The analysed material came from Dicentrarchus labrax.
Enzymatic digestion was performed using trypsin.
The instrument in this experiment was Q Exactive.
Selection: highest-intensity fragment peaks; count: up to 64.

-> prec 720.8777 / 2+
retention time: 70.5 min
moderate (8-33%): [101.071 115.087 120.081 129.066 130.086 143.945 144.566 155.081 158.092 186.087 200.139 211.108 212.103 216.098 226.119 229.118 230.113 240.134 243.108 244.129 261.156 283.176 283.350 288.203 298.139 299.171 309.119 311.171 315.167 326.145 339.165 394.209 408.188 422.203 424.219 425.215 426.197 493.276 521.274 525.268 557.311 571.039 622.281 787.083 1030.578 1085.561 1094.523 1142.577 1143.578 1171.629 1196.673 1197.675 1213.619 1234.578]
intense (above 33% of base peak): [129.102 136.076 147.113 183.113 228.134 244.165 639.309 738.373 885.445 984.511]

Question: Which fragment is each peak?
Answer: {"AG-CO internal": 101.071, "immonium F": 120.081, "AG internal": 129.066, "y1-H2O": 129.102, "y1-NH3": 130.086, "immonium Y": 136.076, "y1": 147.113, "NA-CO internal": 158.092, "NA internal": 186.087, "a2": 200.139, "b2-NH3": 211.108, "AGT-H2O internal": 212.103, "NT internal": 216.098, "b2": 228.134, "AGT internal": 230.113, "NAG internal": 243.108, "y2-NH3": 244.129, "y2": 261.156, "b3": 299.171, "VNT internal": 315.167, "b4-NH3": 339.165, "y3": 424.219, "y4": 525.268, "y5-NH3": 622.281, "y5": 639.309, "y6": 738.373, "y7": 885.445, "y8": 984.511, "y9": 1085.561, "y10": 1142.577, "y10 isotope": 1143.578, "y11": 1213.619}

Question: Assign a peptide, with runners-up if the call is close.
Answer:
- LNAGTVFVNTYNK - very strong

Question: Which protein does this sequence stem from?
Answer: formyltetrahydrofolate dehydrogenase (aldh1l1, A0A8C4HCS5), residues 892 to 904.